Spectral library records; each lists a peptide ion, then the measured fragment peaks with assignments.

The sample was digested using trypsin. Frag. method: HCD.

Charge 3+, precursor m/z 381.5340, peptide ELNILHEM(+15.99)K
* 110.072 = 0.165 Imm-H
* 129.066 = 0.147
* 129.102 = 0.195 y1-H2O
* 130.087 = 0.077 y1-NH3
* 141.066 = 0.145
* 147.113 = 0.100 y1
* 155.118 = 0.093
* 173.129 = 0.058
* 183.113 = 0.172
* 197.129 = 1.000
* 199.181 = 0.109
* 200.140 = 0.456
* 211.108 = 0.073
* 214.989 = 0.152
* 215.003 = 0.130
* 215.013 = 0.071
* 215.139 = 0.140 a2
* 225.124 = 0.128 b2-H2O
* 228.135 = 0.131
* 230.150 = 0.069 y2-CH4SO
* 251.151 = 0.091
* 267.109 = 0.124
* 276.138 = 0.057 y2-H2O
* 280.629 = 0.086 y4^2
* 294.148 = 0.191 y2
* 296.197 = 0.076
* 337.171 = 0.052 y5^2
* 339.167 = 0.107 b3-H2O
* 341.182 = 0.150
* 354.224 = 0.108
* 405.181 = 0.102 y3-H2O
* 423.191 = 0.087 y3
* 478.240 = 0.051
* 496.252 = 0.173 y4-CH4SO
* 560.250 = 0.266 y4
* 588.346 = 0.052
* 609.335 = 0.172 y5-CH4SO
* 619.322 = 0.082
* 673.334 = 0.179 y5
* 683.318 = 0.088
Confidence: very high, 99%

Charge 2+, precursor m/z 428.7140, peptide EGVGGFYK
* 102.056 = 0.078 a1
* 110.072 = 0.185
* 120.081 = 0.604 Imm-F
* 127.051 = 0.078
* 129.103 = 0.589 y1-H2O
* 130.087 = 0.302 y1-NH3
* 136.076 = 0.313 Imm-Y
* 147.113 = 0.470 y1
* 149.045 = 0.151
* 155.046 = 0.087
* 157.134 = 0.066
* 167.056 = 0.094
* 169.061 = 0.184 b2-H2O
* 172.072 = 0.205
* 175.119 = 0.271
* 183.113 = 0.078
* 187.072 = 0.096 b2
* 187.144 = 0.090
* 200.140 = 0.099
* 201.124 = 0.069
* 240.135 = 0.371
* 244.166 = 0.183
* 251.151 = 0.086
* 253.093 = 0.139
* 260.197 = 0.120
* 262.119 = 0.182 int(GGF)
* 268.129 = 0.148 b3-H2O
* 310.177 = 0.360 y2
* 311.172 = 0.085
* 341.019 = 0.246
* 359.029 = 1.000
* 372.143 = 0.114
* 382.174 = 0.070 b5-H2O
* 387.272 = 0.176
* 390.153 = 0.140
* 457.245 = 0.071 y3
* 502.298 = 0.314
* 514.266 = 0.143 y4
* 571.288 = 0.645 y5
* 573.337 = 0.268
Confidence: very high, 99%

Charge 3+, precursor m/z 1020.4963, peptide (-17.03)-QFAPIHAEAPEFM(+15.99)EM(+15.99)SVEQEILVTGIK
* 120.081 = 0.396 Imm-F
* 129.102 = 0.100 y1-H2O
* 130.086 = 0.092 y1-NH3
* 147.113 = 0.157 y1
* 227.102 = 0.053 int(PE)
* 235.075 = 0.049 int(M(+15.99)S)
* 240.098 = 0.053 int(EQ-H2O)
* 258.109 = 0.088 int(EQ)
* 259.075 = 0.101 int(M(+15.99)E-H2O)
* 277.085 = 0.183 int(M(+15.99)E)
* 317.219 = 0.250 y3
* 346.107 = 0.103
* 369.139 = 0.048
* 374.171 = 0.051 int(PEF)
* 418.266 = 0.667 y4
* 424.121 = 0.088 int(M(+15.99)EM(+15.99))
* 517.335 = 0.312 y5
* 521.208 = 0.094 int(PEFM(+15.99))
* 619.320 = 0.052 int(PIHAEA)
* 630.419 = 0.293 y6
* 650.247 = 0.141 int(PEFM(+15.99)E)
* 677.340 = 0.150 b6
* 743.506 = 0.206 y7
* 748.379 = 0.209 b7
* 755.818 = 0.101
* 797.284 = 0.049 int(PEFM(+15.99)EM(+15.99))
* 872.544 = 0.145 y8
* 877.419 = 0.401 b8
* 915.487 = 0.081
* 948.459 = 1.000 b9
* 1000.606 = 0.221 y9
* 1129.648 = 0.458 y10
* 1174.553 = 0.451 b11
* 1215.593 = 0.099
* 1228.714 = 0.097 y11
* 1293.626 = 0.046 a12
* 1315.749 = 0.206 y12
* 1321.620 = 0.199 b12
* 1322.628 = 0.237 b12 iso1
* 1468.649 = 0.116 b13
Confidence: very high, 99%